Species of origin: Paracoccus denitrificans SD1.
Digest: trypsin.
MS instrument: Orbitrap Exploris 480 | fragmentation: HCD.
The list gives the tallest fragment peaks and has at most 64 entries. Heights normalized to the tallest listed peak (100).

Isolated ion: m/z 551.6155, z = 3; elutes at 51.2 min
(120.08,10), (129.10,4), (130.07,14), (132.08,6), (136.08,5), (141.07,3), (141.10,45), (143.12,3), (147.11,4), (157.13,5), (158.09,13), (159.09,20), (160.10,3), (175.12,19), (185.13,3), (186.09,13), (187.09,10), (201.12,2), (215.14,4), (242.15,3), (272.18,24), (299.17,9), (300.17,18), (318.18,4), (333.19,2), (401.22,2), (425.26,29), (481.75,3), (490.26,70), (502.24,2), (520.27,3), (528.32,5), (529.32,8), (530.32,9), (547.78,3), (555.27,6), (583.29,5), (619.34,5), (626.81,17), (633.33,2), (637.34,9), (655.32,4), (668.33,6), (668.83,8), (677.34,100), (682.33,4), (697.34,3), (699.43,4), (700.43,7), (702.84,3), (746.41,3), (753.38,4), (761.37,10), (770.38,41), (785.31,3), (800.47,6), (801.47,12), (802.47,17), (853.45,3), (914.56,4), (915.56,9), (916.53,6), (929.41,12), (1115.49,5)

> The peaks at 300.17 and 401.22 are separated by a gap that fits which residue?
The two peaks differ by 101.05; this matches threonine (T), residue mass 101.05.

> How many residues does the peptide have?
Peptide length = 13 residues.

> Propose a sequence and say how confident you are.
- IWTSADWRPDHLR, confident

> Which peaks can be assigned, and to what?
677.34 is y11^2+; 490.26 is y7^2+; 770.38 is y12^2+; 425.26 is y3; 272.18 is a2; 159.09 is immonium W; 175.12 is y1; 300.17 is b2; 626.81 is y10^2+; 158.09 is y1-NH3; 761.37 is y12-H2O^2+; 637.34 is y5; 668.83 is y11-NH3^2+; 555.27 is internal-DWRP; 668.33 is y11-H2O^2+; 583.29 is y9^2+; 481.75 is y7-NH3^2+; 547.78 is y8^2+; 160.10 is immonium W iso1; 401.22 is b3

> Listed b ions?
b2 and b3.

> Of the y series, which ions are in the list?
y1, y3, y5, y7, y8, y9, y10, y11 and y12.

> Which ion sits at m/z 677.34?
The ion y11^2+ accounts for m/z 677.34: the last 11 residues (TSADWRPDHLR), charge 2+.